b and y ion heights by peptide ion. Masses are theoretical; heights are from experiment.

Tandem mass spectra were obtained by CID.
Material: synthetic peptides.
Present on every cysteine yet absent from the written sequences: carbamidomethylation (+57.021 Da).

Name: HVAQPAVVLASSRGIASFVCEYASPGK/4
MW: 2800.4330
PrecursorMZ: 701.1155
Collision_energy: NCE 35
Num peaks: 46
301.187 130 y3
302.664 20 b6²⁺
352.198 20 b7²⁺
388.219 230 y4
401.732 20 b8²⁺
456.200 40 y8²⁺
458.274 20 b9²⁺
459.256 60 y5
493.793 30 b10²⁺
505.734 20 y9²⁺
519.967 40 b16³⁺
537.309 20 b11²⁺
576.951 20 y16³⁺
580.825 10 b12²⁺
598.000 30 b18³⁺
604.320 20 b6
622.320 50 y6
622.784 60 y11²⁺
631.023 160 b19³⁺
658.875 60 b13²⁺
684.367 60 b20³⁺
687.386 100 b14²⁺
727.381 90 b21³⁺
733.381 20 y21³⁺
743.928 220 b15²⁺
751.362 40 y7
779.447 200 b16²⁺
781.735 320 b22³⁺
802.457 40 b8
805.414 999 b23³⁺
821.406 10 y15²⁺
822.963 90 b17²⁺
834.425 240 b24³⁺
855.776 20 y25³⁺
864.922 40 y16²⁺
866.776 20 b25³⁺
885.783 10 b26³⁺
888.799 20 y26³⁺
896.497 160 b18²⁺
908.438 40 y17²⁺
911.393 100 y8
943.957 20 y18²⁺
946.031 250 b19²⁺
1000.499 10 y19²⁺
1010.461 50 y9
1090.568 60 b21²⁺

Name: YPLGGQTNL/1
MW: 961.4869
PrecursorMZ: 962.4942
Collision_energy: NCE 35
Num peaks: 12
347.193 50 y3
374.207 100 b3
431.229 70 b4
475.251 110 y4
488.250 80 b5
532.273 200 y5
589.294 280 y6
616.309 719 b6
702.378 270 y7
717.357 380 b7
799.431 649 y8
831.400 999 b8

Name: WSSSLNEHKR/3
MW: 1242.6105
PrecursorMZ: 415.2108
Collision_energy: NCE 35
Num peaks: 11
175.119 59 y1
220.640 73 y3²⁺
274.119 147 b2
303.214 15 y2
342.183 73 y5²⁺
361.151 382 b3
398.725 73 y6²⁺
442.241 353 y7²⁺
485.757 999 y8²⁺
529.273 749 y9²⁺
535.257 118 b9²⁺

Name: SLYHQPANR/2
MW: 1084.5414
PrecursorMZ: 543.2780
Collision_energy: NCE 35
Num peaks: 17
175.119 30 y1
201.123 40 b2
289.162 20 y2
360.199 20 y3
361.688 340 y6²⁺
364.187 10 b3
443.220 549 y7²⁺
456.222 20 b8²⁺
457.252 999 y4
499.762 80 y8²⁺
501.246 200 b4
585.310 410 y5
629.304 400 b5
722.369 240 y6
797.394 10 b7
885.433 90 y7
911.437 40 b8

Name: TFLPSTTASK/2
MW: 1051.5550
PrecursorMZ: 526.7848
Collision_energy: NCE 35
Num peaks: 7
249.123 440 b2
346.185 30 y7²⁺
362.207 330 b3
402.727 210 y8²⁺
594.309 20 y6
691.362 999 y7
804.446 529 y8

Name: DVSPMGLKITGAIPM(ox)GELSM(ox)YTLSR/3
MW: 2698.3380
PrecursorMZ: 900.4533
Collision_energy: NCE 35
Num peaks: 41
375.235 20 y3
471.260 10 b9²⁺
476.283 20 y4
493.752 10 y8²⁺
530.228 10 b5
585.813 50 b12²⁺
639.346 40 y5
642.355 60 b13²⁺
690.881 20 b14²⁺
700.333 60 b7
708.828 999 y12²⁺
765.371 90 y13²⁺
786.381 40 y6
792.910 20 b16²⁺
800.889 40 y14²⁺
828.428 60 b8
829.400 80 y15²⁺
857.431 70 b17²⁺
873.413 120 y7
879.924 90 y16²⁺
936.466 20 y17²⁺
941.512 40 b9
957.489 30 b19²⁺
986.498 40 y8
1000.513 30 y18²⁺
1031.007 30 b20²⁺
1042.560 40 b10
1057.055 40 y19²⁺
1085.566 20 y20²⁺
1099.582 20 b11
1112.539 40 b21²⁺
1115.540 30 y9
1151.086 20 y21²⁺
1163.062 50 b22²⁺
1170.619 50 b12
1172.562 40 y10
1199.613 40 y22²⁺
1219.604 50 b23²⁺
1263.120 30 b24²⁺
1283.703 330 b13
1416.650 130 y12

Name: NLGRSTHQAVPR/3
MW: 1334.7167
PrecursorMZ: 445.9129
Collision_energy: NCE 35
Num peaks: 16
175.119 50 y1
228.134 70 b2
272.172 210 y2
285.672 60 y5²⁺
354.201 100 y6²⁺
371.240 140 y3
383.701 230 b7²⁺
442.277 80 y4
483.249 160 b9²⁺
526.291 30 y9²⁺
532.783 90 b10²⁺
554.802 999 y10²⁺
570.336 440 y5
611.344 140 y11²⁺
629.337 90 b6
766.395 200 b7